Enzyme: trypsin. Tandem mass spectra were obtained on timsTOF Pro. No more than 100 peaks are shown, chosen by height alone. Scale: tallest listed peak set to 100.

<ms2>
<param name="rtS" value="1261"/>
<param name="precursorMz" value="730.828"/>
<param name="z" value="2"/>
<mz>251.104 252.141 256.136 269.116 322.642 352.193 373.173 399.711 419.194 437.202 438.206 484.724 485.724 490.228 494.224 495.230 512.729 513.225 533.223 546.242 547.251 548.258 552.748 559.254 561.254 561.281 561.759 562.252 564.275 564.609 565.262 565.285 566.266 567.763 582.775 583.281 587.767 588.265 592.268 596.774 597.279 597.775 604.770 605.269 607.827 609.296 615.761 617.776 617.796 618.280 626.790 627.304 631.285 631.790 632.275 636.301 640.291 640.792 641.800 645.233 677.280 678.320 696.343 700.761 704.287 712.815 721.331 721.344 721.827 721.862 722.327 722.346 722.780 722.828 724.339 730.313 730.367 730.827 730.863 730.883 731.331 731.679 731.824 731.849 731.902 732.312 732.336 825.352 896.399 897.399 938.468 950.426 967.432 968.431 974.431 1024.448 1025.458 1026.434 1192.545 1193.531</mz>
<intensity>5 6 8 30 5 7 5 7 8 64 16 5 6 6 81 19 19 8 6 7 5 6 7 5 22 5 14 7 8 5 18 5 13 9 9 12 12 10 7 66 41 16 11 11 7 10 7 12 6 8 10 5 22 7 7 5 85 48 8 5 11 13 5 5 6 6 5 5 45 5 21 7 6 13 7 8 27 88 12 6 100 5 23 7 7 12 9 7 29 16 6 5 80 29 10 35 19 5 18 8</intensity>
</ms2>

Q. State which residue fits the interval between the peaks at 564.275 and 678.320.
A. Measured gap 114.045 versus residue mass 114.043: a match to asparagine (N).

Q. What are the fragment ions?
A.
y2 269.12
y4 437.20
y5 494.22
y6 565.26
y7 636.30
b3 352.19
b5 564.28
b6 678.32
b7 825.35
b8 896.40
b9 967.43
b10 1024.45
b10++ 512.73
b11++ 561.25
b12 1192.55
b12++ 596.77
b13++ 640.29
y2-H2O 251.10
y4-H2O 419.19
b11-NH3++ 552.75
b12-H2O++ 587.77
b13-H2O++ 631.29
prec-H2O++ 721.83
prec++ 730.83
y4 13C 438.21
y5 13C 495.23
b11++ 13C 561.76
y6 13C 566.27
b12-H2O++ 13C 588.27
b12++ 13C 597.28
b12++ 13C2 597.78
b13-H2O++ 13C 631.79
b13++ 13C 640.79
prec-H2O++ 13C 722.33
prec-H2O++ 13C2 722.83
prec++ 13C 731.33
b8 13C 897.40
b9 13C 968.43
b10 13C 1025.46

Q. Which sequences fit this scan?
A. TLHPDNM[Oxidation]AAGPASY [99%]

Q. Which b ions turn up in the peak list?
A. b3, b5, b6, b7, b8, b9, b10, b11, b12 and b13.

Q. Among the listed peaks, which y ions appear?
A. y2, y4, y5, y6 and y7.